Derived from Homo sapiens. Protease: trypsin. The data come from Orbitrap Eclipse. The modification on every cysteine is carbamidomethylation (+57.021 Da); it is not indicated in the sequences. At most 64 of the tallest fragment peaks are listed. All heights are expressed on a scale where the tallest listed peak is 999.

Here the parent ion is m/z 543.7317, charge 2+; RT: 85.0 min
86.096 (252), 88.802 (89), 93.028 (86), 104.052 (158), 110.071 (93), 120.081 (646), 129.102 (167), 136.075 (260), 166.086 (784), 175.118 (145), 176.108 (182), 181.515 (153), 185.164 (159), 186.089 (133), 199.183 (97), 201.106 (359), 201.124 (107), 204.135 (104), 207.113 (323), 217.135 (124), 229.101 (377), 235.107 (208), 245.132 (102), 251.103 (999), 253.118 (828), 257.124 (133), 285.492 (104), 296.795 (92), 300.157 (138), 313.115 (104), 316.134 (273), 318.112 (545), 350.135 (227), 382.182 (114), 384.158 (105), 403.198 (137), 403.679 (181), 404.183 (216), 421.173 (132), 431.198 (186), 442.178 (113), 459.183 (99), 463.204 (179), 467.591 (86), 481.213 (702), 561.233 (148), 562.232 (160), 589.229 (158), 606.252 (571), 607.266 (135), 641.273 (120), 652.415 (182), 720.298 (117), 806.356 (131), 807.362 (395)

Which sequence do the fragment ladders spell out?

Precursor neutral mass is 1085.449 Da (m/z 543.7317, charge state 2+).

y ions read from the C-terminal end; the starting point is water plus a proton (19.018):
y1 166.086: +147.068 = F
y2 253.118: +87.032 = S
y3 384.158: +131.040 = M
y4 481.213: +97.055 = P
From the end of the y ladder to the whole peptide (MH+): 605.24 = a stretch of undetermined residues

In the b series, reading runs from the N-terminus and begins at a proton (1.007):
b2 235.107: +234.100 = a gap that may be A + Y, or F + S, or H + P (this step gives no order)
b3 350.135: +115.028 = D
b4 421.173: +71.038 = A
b6 606.252: +185.079 = a gap that may be A + N, or G + Q (this step gives no order)

Result: <gap 234.100>DA<gap 185.079>PMSF, incomplete where a mass is shown.

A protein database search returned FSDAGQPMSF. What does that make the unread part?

FS weighs 234.100, for the gap of 234.100.
GQ weighs 185.080, for the gap of 185.079.
Whole peptide: calculated 1085.449 Da, measured 1085.449.

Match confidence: confident, 99%
Assignments: 253.118 [y2], 166.086 [y1], 481.213 [y4], 120.081 [F immonium], 606.252 [b6], 207.113 [a2], 316.134 [PMS internal], 350.135 [b3], 235.107 [b2], 463.204 [y4-H2O], 104.052 [M immonium], 589.229 [b6-NH3], 257.124 [AGQ internal], 421.173 [b4], 720.298 [y7-NH3], 384.158 [y3]